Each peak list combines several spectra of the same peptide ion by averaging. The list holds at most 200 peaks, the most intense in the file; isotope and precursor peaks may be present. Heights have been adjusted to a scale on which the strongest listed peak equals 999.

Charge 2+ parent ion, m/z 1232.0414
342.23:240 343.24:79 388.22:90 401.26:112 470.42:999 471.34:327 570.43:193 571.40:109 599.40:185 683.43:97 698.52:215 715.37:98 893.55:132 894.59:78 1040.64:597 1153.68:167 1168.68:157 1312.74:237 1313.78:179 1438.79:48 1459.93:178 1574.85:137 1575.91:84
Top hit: AAEEEDDEDFC(+57.02)LPEDVEPLLK
Probability: 90%
Intensity explained: 56%
Stretches of unproven order: A1-E4, E5-E8, C11-D15, P18-K21
Ion assignments:
mz,ion
470.42,y4
599.40,y5
698.52,y6
1312.74,y11
1459.93,y12
1574.85,y13
401.26,b4
471.34,y4+i
1313.78,y11+i
1575.91,y13+i

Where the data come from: Sample organism: Zea mays. Method used for fragmentation: HCD. Low-resolution MS/MS; allow 0.5 m/z on fragment masses.